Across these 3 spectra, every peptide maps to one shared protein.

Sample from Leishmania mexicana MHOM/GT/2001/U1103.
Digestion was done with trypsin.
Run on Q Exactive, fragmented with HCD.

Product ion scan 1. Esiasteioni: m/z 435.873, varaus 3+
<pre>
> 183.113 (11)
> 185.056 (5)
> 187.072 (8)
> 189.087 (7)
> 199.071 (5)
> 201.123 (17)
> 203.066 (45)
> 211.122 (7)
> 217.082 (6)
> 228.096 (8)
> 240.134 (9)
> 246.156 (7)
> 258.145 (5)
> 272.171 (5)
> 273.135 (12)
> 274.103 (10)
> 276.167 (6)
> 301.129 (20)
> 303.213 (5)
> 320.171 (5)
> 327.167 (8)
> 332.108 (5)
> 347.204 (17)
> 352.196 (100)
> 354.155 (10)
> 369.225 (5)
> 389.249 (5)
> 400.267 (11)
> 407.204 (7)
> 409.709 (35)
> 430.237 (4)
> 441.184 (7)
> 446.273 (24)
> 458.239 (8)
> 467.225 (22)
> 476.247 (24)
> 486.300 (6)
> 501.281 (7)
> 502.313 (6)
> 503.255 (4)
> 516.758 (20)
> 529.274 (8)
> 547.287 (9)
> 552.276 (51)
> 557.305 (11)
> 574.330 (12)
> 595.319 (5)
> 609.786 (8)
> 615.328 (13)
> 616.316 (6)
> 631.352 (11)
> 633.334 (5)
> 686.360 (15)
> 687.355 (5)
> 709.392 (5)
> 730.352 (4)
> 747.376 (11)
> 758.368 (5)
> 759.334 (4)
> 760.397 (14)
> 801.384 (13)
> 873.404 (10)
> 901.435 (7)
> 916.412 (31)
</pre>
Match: SDAVDDARETAR
P(correct): 99%
Identified fragments: 246.156 (y2) | 347.204 (y3) | 476.247 (y4) | 352.196 (y6++) | 409.709 (y7++) | 467.225 (y8++) | 516.758 (y9++) | 552.276 (y10++) | 609.786 (y11++) | 203.066 (b2) | 274.103 (b3) | 458.239 (y4-H2O) | 686.360 (y6-NH3) | 801.384 (y7-NH3) | 916.412 (y8-NH3) | 185.056 (b2-H2O) | 187.072 (int. DA)

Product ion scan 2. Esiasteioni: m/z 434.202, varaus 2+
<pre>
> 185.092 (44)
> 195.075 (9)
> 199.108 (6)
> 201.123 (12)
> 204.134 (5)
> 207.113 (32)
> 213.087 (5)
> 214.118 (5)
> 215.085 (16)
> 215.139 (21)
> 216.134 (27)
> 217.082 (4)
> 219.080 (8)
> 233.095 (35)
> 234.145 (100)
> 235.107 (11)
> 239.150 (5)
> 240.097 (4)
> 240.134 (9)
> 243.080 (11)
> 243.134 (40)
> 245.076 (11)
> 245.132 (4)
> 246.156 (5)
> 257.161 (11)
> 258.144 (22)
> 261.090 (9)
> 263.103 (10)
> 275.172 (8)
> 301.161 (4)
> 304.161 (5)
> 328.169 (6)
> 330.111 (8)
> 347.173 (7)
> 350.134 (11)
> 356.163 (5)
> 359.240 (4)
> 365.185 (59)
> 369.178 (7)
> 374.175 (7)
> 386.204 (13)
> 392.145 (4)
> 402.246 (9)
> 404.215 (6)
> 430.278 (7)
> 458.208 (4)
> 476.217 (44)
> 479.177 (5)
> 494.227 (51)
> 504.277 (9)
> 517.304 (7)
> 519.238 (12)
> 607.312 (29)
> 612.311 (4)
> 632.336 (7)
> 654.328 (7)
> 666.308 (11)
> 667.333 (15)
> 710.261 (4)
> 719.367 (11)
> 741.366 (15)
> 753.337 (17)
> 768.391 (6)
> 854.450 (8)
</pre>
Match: EMIEMSK
P(correct): 98%
Identified fragments: 234.145 (y2) | 365.185 (y3) | 494.227 (y4) | 607.312 (y5) | 304.161 (y5++) | 261.090 (b2) | 374.175 (b3) | 216.134 (y2-H2O) | 347.173 (y3-H2O) | 476.217 (y4-H2O) | 243.080 (b2-H2O) | 356.163 (b3-H2O) | 233.095 (a2) | 215.139 (int. IE-CO) | 219.080 (int. MS) | 243.134 (int. IE) | 245.132 (int. MI)
Looks chimeric with: AYGGVLSHDQVR, 3+, precursor 434.56. Ions: 235.107 (b2) | 402.246 (y3) | 654.328 (y5) | 741.366 (y6) | 854.450 (y7)

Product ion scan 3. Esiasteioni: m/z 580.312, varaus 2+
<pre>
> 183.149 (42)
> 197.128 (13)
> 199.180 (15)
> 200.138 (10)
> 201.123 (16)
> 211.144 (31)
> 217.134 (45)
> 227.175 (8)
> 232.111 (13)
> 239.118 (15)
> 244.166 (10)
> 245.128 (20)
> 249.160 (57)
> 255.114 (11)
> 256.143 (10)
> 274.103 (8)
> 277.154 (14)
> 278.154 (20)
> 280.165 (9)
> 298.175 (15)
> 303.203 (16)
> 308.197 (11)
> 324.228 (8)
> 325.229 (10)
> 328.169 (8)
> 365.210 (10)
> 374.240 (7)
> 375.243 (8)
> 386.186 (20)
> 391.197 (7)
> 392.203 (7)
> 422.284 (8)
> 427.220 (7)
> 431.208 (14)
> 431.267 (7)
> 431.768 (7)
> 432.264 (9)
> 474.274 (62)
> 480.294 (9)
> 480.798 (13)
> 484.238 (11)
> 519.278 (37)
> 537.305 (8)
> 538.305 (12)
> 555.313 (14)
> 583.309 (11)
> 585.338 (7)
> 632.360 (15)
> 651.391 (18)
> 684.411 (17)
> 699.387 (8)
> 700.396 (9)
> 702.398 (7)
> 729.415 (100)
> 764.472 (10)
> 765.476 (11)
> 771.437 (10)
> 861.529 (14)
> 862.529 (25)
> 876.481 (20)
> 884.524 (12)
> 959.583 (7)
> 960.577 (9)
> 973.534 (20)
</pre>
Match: WPFPISEGVK
P(correct): 99%
Identified fragments: 303.203 (y3) | 519.278 (y5) | 632.360 (y6) | 729.415 (y7) | 365.210 (y7++) | 876.481 (y8) | 973.534 (y9) | 431.208 (b3) | 256.143 (a2) | 274.103 (int. SEG) | 280.165 (int. PIS-H2O) | 298.175 (int. PIS) | 427.220 (int. PISE) | 484.238 (int. PISEG) | 583.309 (int. PISEGV)

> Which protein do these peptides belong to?
Heat shock protein 70 (LMXM_28_2820, E9B0A4).

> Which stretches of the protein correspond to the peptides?
WPFPISEGVK (94-103), EMIEMSK (533-539), SDAVDDARETAR (544-555).

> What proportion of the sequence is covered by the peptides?
Covered: 29 of 661 residues = 4%.